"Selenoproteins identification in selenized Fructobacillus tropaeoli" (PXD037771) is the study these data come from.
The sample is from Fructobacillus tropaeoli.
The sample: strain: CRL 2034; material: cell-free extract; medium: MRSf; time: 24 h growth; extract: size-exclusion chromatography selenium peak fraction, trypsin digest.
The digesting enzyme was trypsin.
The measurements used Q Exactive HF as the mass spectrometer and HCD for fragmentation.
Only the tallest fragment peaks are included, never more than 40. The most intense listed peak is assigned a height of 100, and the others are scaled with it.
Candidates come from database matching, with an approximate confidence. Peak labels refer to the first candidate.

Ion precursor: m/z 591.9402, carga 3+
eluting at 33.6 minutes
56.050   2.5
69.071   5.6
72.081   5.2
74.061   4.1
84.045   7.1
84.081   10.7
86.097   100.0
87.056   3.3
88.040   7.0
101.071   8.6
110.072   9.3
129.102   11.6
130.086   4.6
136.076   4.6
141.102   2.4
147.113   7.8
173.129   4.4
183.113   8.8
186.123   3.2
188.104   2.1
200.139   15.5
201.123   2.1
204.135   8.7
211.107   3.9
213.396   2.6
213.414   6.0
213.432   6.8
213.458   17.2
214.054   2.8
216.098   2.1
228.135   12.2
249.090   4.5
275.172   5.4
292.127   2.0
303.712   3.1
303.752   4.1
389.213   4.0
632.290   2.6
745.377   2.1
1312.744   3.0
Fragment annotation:
147.11  y1 +K
74.06  y1 2+
204.14  y2 +G
275.17  y3 +A
389.21  y4 +N
632.29  y6 +NE
745.38  y7 +L
228.14  b2 +IN
129.10  y1-H2O
130.09  y1-NH3
186.12  y2-H2O
211.11  b2-NH3
200.14  a2
188.10  internal-NT-CO
216.10  internal-NT
249.09  internal-TM(+15.99)
84.05  imm(E-H2O)
84.08  imm(K-NH3)
86.10  imm(L/I)
87.06  imm(N)
88.04  imm(D)
110.07  imm(H)
Likeliest peptide: INTM(+15.99)TEDAHLNENAGK
Estimated confidence: 90%
Formula: C71H116N22O29S
Theoretical neutral mass: 1772.7999 Da
Explained intensity: 72%
Backbone bonds with an ion: 7 of 15
Order not shown by the fragments: I1-N2, T3-H9, N11-E12